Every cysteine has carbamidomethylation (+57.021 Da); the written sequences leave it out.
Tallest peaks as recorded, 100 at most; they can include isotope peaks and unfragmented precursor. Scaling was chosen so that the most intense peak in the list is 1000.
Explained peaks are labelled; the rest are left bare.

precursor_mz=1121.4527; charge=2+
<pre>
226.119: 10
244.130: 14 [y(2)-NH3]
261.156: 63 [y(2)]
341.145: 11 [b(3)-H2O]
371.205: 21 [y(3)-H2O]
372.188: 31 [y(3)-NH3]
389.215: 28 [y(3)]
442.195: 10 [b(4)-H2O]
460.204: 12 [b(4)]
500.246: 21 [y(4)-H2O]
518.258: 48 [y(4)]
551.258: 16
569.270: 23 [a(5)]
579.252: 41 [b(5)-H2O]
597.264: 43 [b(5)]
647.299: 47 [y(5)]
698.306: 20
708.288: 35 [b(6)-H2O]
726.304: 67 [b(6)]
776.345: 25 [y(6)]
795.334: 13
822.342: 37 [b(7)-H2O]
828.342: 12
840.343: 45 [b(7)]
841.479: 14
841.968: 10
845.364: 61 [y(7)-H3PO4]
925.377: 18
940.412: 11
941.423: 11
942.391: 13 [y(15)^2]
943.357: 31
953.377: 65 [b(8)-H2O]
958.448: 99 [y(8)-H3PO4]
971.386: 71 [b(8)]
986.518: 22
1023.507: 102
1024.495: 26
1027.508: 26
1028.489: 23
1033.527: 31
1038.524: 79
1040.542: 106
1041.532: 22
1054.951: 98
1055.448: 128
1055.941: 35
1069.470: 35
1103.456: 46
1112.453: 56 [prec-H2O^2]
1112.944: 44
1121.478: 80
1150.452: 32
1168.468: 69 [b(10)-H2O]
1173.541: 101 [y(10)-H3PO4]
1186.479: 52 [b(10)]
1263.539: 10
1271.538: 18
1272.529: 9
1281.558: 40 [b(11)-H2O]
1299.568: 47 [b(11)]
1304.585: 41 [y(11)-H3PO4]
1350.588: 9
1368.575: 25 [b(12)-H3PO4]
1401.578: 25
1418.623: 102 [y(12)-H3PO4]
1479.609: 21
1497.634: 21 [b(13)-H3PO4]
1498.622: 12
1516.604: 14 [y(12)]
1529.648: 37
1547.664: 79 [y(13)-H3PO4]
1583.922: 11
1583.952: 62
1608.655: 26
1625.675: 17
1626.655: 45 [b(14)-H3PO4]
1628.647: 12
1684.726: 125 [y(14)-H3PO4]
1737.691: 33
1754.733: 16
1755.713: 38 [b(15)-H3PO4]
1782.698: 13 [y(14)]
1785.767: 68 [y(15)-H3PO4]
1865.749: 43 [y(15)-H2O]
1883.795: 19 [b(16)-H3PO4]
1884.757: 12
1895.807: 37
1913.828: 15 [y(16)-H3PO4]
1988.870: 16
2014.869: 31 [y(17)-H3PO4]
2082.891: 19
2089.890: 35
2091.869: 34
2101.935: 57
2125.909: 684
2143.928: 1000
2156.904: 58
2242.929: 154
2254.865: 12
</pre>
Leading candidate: ETQTHENMSQLS(ph)EEEQNK
Match probability: 0.99
Mods: phosphorylation on S12 | Chemical formula: C85H137N26O41PS | Share of listed intensity explained: 36% | Protein's organism: Homo sapiens | Neutral mass: 2240.891 Da

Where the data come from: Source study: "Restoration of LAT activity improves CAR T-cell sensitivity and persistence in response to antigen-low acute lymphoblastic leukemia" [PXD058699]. Derived from Homo sapiens. The digestion used trypsin. The instrument in this experiment was Q Exactive HF-X. Fragment m/z values are singly charged equivalents where a charge could be assigned, and as recorded otherwise.